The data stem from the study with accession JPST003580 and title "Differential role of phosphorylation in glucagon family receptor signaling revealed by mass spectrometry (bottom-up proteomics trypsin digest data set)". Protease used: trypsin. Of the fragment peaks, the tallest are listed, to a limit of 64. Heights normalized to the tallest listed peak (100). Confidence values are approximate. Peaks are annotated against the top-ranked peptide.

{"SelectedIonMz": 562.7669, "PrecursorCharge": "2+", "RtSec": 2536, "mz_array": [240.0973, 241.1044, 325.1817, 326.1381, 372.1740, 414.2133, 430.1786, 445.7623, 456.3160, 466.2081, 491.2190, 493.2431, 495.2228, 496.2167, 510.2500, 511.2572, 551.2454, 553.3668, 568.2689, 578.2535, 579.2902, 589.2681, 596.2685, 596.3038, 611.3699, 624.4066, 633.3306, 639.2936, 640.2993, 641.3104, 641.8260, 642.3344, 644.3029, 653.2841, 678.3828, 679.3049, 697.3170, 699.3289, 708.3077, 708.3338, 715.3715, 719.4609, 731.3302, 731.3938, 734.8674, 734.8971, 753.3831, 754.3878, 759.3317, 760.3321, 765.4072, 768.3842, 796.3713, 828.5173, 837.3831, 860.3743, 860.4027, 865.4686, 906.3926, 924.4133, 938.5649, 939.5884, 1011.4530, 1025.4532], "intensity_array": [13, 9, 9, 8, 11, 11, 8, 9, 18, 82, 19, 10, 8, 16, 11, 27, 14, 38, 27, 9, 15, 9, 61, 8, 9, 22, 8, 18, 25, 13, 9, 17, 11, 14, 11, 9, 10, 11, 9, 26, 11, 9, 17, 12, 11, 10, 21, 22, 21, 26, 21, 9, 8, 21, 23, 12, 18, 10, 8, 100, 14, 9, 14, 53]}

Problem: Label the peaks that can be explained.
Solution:
* 372.1740 = internal EEL
* 414.2133 = internal LHY
* 466.2081 = y3
* 579.2902 = y4
* 641.3104 = b6-H2O
* 708.3338 = y5
* 768.3842 = a7
* 796.3713 = b7
* 837.3831 = y6
* 906.3926 = y7-H2O
* 924.4133 = y7
* 1025.4532 = y8

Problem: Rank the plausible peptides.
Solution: VTSEELHYF - firm, 99%